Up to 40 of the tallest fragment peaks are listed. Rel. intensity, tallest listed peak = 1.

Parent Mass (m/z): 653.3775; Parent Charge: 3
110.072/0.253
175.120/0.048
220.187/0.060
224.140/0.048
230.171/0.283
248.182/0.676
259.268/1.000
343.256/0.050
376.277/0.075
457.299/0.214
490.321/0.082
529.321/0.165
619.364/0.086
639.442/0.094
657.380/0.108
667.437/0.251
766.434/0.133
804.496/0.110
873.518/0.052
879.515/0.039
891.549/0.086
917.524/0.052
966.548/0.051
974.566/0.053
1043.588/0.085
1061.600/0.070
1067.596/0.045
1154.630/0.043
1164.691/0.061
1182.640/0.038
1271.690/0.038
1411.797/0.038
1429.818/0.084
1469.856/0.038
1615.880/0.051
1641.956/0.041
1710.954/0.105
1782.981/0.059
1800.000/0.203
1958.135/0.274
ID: (+229.16)-VQPLHSTSLFENK(+229.16) (firm, 99%)
Mods: a TMT 6/10/11-plex tag on the N-terminus and a TMT 6/10/11-plex tag on K13; Monoisotopic mass: 1957.1039 Da; Mass error: +3.5 ppm; Order not shown by the fragments: V1-Q2, P3-L4
Annotated peaks: 110.072 -> immonium H; 230.171 -> tag ion; 376.277 -> y1; 457.299 -> b2; 490.321 -> y2; 619.364 -> y3; 639.442 -> a4; 667.437 -> b4; 766.434 -> y4; 804.496 -> b5; 873.518 -> b6-H2O; 879.515 -> y5; 966.548 -> y6; 974.566 -> b7-H2O; 1061.600 -> b8-H2O; 1067.596 -> y7; 1154.630 -> y8

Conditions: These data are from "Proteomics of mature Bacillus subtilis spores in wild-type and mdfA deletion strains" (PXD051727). organism=Bacillus subtilis PY79. Sample conditions: strain: PY79; material: mature spores; extract: high pH reversed-phase peptide fraction; fraction: 8. Peptides were generated by digestion with trypsin. The instrument in this experiment was Orbitrap Fusion.